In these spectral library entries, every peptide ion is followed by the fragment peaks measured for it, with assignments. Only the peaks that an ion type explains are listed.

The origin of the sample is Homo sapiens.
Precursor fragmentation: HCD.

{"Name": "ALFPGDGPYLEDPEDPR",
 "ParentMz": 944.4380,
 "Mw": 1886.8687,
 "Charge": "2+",
 "MZ": [120.081,157.134,175.120,185.129,270.109,272.172,327.131,332.198,417.177,613.297,728.322,778.846,852.388,857.362,970.441,1230.557,1287.572,1459.614,1556.660],
 "RelativeIntensity": [13.24,2.51,2.98,9.05,5.89,100.00,2.30,2.09,2.12,21.74,4.73,26.07,2.75,2.57,1.96,6.05,8.97,2.45,9.51],
 "ion": ["imm(F)","a(2)","y(1)","b(2)","PGD internal","y(2)","PGDG internal","b(3)","FPGD internal","y(5)","y(6)","y(14)++","y(15)++","y(7)","y(8)","y(10)","y(11)","y(13)","y(14)"]}
Confidence in the match: almost certain